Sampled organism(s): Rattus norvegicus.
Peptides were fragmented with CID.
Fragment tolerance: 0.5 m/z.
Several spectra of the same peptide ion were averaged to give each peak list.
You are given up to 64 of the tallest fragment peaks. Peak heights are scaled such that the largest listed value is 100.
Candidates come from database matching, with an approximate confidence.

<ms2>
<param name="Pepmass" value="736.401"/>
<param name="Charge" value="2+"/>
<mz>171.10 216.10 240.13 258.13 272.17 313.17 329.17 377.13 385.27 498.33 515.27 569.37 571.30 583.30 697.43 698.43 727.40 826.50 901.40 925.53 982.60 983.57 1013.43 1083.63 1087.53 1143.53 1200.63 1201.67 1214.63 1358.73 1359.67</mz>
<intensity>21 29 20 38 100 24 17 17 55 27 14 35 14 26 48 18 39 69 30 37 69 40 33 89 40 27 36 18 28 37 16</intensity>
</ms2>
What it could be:
#1 IGSMTGVEQALLPR: 99%
Elemental formula: C63H110N18O20S
Intensity explained: 79%
Bond coverage: 12 of 13
Protein: Anion exchange protein 2 (Slc4a2, P23347)
Location: 238-251
Protein's organism: Rattus norvegicus
Peak identities:
y_2 272.17
y_10 1083.63
y_7 826.50
y_9 982.60
y_3 385.27
y_6 697.43
y_9 13C 983.57
b_11 1087.53
precursor-H2O^2 727.40
b_3 258.13
y_13 1358.73
y_8 925.53
b_12 1200.63
y_5 569.37
y_11 1214.63
y_4 498.33
b_2 171.10
b_3-H2O 240.13
y_6 13C 698.43
b_12 13C 1201.67
y_13 13C 1359.67